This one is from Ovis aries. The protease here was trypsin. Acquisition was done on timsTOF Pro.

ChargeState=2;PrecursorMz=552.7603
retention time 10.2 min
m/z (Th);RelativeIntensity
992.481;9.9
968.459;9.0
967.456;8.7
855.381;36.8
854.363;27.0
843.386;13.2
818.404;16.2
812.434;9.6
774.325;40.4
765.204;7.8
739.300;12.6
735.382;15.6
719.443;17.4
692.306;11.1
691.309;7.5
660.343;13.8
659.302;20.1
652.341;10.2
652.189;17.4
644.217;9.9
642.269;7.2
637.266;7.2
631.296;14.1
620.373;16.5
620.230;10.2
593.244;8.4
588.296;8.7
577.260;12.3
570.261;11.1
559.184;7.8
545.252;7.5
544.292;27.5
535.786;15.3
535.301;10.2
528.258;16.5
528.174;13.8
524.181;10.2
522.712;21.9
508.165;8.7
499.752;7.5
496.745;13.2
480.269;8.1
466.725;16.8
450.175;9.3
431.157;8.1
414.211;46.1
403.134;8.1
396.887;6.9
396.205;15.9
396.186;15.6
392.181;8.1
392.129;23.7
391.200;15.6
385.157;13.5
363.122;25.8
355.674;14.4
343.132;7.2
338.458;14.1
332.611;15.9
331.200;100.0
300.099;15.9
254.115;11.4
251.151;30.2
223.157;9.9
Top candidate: HIYNMDPSK
Confidence: secure
Other contenders: nothing close
Modified residues: none
Theoretical neutral mass: 1103.5070 Da
Explained intensity: 38%
Bonds covered: 6 of 8
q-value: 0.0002
Measured neutral mass: 1103.506 Da
Residues the ladder does not order: P7-K9
Peak annotations: {"331.200": "y3", "414.211": "b3", "774.325": "b6", "251.151": "b2", "854.363": "y7", "659.302": "b5", "528.258": "b4", "396.205": "b3-H2O", "391.200": "internal IYN", "577.260": "y5", "524.181": "internal YNMD", "223.157": "a2", "968.459": "y8 13C", "967.456": "y8", "431.157": "internal MDPS", "691.309": "y6", "642.269": "b5-NH3"}